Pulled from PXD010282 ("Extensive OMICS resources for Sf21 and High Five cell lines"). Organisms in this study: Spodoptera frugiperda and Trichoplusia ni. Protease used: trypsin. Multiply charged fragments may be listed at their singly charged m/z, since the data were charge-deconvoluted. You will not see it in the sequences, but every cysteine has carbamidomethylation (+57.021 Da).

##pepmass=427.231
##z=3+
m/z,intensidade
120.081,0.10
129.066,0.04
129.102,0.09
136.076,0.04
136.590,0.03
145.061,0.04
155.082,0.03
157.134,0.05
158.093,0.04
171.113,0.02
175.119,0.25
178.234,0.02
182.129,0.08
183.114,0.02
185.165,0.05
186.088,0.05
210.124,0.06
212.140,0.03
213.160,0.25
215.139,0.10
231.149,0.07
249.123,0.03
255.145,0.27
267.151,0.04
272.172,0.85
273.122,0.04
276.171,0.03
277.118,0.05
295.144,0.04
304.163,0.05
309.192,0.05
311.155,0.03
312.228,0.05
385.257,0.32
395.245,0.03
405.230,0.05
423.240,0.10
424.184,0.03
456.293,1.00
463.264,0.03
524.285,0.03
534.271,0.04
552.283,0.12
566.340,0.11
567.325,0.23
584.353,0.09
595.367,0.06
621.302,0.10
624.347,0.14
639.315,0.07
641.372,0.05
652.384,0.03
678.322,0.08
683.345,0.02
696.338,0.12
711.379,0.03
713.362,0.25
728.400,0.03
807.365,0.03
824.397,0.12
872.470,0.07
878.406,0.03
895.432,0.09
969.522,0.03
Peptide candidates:
  KFFESGQAIPR | 99%
PTMs: none; Calculated mass: 1278.6721 Da; Share of listed intensity explained: 74%; Precursor neutral mass: 1278.671 Da; Residues the ladder does not order: K1-F2
Marked peaks: y4 (456.293), y2 (272.172), y3 (385.257), y2-NH3 (255.145), y1 (175.119), y5-NH3 (567.325), y6-NH3 (624.347), b4 (552.283), b7 (824.397), b6 (696.338), Imm-F (120.081), b3 (423.240), b5-H2O (621.302), y5 (584.353), b8 (895.432), b6-H2O (678.322), b5 (639.315), internal GQ (186.088), internal FE (277.118), b3-H2O (405.230), y6 (641.372), y1-NH3 (158.093), internal SG (145.061), internal FF-CO (267.151), internal FF (295.144), internal SGQ (273.122), b4-H2O (534.271), y2^2 (136.590), b8-NH3 (878.406), b2 (276.171), b5-H2O^2 (311.155), b7-NH3 (807.365), internal FE-CO (249.123), y7 (728.400), a4 (524.285), internal FFE (424.184), y7-NH3 (711.379), a3 (395.245)